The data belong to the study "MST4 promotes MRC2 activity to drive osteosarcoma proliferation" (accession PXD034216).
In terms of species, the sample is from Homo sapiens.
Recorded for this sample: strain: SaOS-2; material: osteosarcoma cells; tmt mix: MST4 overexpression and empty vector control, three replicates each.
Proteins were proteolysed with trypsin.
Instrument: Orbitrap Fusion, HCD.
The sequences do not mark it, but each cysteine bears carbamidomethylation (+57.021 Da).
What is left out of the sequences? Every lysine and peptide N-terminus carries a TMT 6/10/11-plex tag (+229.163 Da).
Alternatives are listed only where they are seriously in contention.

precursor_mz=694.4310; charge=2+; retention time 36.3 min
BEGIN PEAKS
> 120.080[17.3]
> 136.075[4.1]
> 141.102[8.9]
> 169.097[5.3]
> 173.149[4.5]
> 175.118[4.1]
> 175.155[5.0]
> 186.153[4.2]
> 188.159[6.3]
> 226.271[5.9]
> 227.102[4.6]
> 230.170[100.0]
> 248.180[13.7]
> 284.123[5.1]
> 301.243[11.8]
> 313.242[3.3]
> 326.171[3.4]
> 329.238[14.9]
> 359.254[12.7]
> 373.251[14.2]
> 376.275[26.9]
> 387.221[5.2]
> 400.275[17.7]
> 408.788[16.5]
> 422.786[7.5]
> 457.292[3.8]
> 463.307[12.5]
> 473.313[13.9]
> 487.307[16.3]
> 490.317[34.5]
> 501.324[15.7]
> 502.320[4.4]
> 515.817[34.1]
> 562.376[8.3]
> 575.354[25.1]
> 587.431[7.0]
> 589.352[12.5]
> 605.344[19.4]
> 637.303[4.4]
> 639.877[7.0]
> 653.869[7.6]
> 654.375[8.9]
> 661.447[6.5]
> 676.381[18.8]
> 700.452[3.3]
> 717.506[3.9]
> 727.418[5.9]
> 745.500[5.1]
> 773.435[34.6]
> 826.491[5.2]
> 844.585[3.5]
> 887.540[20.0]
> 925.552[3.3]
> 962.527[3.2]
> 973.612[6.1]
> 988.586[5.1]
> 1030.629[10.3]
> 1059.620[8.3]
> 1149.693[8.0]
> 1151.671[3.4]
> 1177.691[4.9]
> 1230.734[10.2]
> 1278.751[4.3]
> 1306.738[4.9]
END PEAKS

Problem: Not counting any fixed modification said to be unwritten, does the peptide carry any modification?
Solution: No.

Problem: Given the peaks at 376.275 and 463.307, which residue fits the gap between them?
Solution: A difference of 87.032 is observed; it matches serine (S), residue mass 87.032.

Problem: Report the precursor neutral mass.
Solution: Take the m/z, subtract 1.00728, multiply what remains by 2, and you get 1386.847 Da.

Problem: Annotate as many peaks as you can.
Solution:
376.275: y(1)+ +K
463.307: y(2)+ +S
562.376: y(3)+ +V
661.447: y(4)+ +V
887.540: y(6)+ +PE
988.586: y(7)+ +T
1059.620: y(8)+ +A
329.238: b(1)+ +V
400.275: b(2)+ +A
501.324: b(3)+ +T
727.418: b(5)+ +PE
826.491: b(6)+ +V
925.552: b(7)+ +V
301.243: a(1)+
326.171: int PEV
230.170: intact tag

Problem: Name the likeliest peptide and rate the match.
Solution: VATPEVVSK
ID confidence: confident

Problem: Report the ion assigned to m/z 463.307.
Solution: That peak, m/z 463.307, is y(2)+: the last 2 residues (SK), charge 1+.

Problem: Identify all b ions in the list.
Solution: b1, b2, b3, b5, b6 and b7.